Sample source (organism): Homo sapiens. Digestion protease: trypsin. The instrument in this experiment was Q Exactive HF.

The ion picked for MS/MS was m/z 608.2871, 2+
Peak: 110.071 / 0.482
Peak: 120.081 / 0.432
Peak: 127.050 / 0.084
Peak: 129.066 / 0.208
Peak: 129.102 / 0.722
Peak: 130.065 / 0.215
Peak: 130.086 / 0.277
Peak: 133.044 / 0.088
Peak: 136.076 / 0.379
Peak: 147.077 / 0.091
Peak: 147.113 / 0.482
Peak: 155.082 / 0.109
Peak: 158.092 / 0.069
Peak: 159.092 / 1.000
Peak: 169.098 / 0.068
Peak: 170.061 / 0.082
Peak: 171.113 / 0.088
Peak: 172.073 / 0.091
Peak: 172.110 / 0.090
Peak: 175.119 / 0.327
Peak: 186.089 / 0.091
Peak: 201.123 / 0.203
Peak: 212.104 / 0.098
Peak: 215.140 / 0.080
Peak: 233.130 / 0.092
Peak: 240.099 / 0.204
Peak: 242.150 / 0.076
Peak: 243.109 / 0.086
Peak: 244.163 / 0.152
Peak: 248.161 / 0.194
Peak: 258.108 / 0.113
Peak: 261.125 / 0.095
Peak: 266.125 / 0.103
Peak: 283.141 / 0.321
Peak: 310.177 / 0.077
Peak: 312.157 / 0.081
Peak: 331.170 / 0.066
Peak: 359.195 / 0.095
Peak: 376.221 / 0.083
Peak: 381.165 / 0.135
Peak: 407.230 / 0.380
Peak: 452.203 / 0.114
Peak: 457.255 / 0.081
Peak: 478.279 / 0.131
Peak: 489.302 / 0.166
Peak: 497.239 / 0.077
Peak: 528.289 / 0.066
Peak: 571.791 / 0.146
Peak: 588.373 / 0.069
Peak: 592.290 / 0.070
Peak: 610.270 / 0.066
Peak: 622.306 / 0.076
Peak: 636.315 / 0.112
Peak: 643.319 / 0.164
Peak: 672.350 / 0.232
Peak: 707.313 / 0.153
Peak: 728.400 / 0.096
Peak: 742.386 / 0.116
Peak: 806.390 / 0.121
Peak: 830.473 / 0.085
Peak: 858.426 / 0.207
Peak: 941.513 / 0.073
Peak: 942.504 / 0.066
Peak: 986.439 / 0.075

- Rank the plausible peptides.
  GNWWGHAPYK, secure, 99%

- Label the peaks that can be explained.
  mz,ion
147.113,y1
310.177,y2
407.230,y3
672.350,y6
858.426,y7
172.073,b2
129.102,y1-H2O
130.086,y1-NH3
266.125,int GHA
381.165,int WGH
452.203,int WGHA
110.071,imm(H)
136.076,imm(Y)
159.092,imm(W)

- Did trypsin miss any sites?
  Missed cleavages: none.

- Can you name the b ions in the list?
  b2.

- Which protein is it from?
  Cysteine-rich secretory protein LCCL domain-containing 1 (CRISPLD1, Q9H336), residues 210 to 219.